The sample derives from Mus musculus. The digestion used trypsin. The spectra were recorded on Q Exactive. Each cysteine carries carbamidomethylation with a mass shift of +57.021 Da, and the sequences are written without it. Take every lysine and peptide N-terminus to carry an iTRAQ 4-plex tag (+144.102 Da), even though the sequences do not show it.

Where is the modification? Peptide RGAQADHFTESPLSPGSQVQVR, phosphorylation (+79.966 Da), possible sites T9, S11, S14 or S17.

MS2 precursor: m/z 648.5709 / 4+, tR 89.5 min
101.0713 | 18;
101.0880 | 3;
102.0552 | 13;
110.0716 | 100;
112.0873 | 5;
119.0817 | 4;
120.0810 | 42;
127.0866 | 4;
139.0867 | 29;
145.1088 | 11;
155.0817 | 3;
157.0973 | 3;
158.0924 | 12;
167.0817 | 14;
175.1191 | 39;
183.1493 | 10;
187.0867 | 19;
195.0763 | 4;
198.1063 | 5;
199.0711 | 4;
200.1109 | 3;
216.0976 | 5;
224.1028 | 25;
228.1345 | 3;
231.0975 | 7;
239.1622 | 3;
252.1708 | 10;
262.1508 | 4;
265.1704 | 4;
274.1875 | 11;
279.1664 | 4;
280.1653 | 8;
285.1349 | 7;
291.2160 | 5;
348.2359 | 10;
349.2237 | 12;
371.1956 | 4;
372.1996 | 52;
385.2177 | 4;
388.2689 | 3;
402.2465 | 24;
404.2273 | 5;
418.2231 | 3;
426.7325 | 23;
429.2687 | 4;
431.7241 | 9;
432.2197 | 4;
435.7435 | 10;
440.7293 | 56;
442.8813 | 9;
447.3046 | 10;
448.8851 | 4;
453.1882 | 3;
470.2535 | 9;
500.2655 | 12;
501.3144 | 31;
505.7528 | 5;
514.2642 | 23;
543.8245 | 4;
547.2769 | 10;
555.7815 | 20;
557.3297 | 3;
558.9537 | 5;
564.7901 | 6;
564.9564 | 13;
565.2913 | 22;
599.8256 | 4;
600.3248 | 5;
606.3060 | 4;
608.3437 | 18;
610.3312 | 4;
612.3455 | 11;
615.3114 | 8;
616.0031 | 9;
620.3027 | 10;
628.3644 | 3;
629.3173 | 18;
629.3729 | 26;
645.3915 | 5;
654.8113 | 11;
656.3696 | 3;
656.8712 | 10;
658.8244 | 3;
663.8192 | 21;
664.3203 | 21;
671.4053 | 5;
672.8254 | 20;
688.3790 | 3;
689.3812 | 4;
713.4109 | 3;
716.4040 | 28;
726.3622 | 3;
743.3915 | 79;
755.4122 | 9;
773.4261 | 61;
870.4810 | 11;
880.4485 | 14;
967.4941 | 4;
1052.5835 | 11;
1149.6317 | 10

Looking at b11 3+ at 448.8851 and b11 2+ at 672.8254, the match is with S14, not with S11. Judged by y6 at 716.4040, y7 at 773.4261 and y8 at 870.4810, the fit is to S14 and not to S17. What is seen for b11 3+ at 448.8851, b9 2+ at 564.7901 and b11 2+ at 672.8254 fits S14 and does not fit T9. S14 is the site: RGAQADHFTESPLS(+79.97)PGSQVQVR.

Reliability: secure
Identified fragments: 110.07 imm H; 743.39 b6; 773.43 y7; 440.73 b7 2+; 372.20 b6 2+; 120.08 imm F; 175.12 y1; 501.31 y4; 716.40 y6; 629.37 y5; 402.25 y3; 514.26 b8 2+; 664.32 b11-H2O 2+ isotope; 663.82 b11-H2O 2+; 555.78 b9-H2O 2+; 672.83 b11 2+; 101.07 imm Q; 880.45 b7; 102.06 imm E; 158.09 y1-NH3; 145.11 cleaved tag; 274.19 y2; 612.35 y5-NH3; 870.48 y8; 1052.58 y10-H3PO4; 435.74 y8 2+; 620.30 b10-H2O 2+; 1149.63 y11-H3PO4; 470.25 y9-H3PO4 2+; 755.41 y7-H2O; 431.72 b7-H2O 2+; 615.31 y11-H2O 2+; 231.10 int(TE); 285.13 int(HF); 564.79 b9 2+; 112.09 imm R-NH3; 505.75 b8-NH3 2+; 216.10 int(SQ); 432.22 b7-NH3 2+; 279.17 b4 2+; 385.22 y3-NH3; 448.89 b11 3+; 127.09 int(PG-CO); 429.27 b3; 628.36 b5; 155.08 int(PG); 658.82 y12-H2O 2+; 726.36 b6-NH3; 228.13 int(QV); 557.33 b4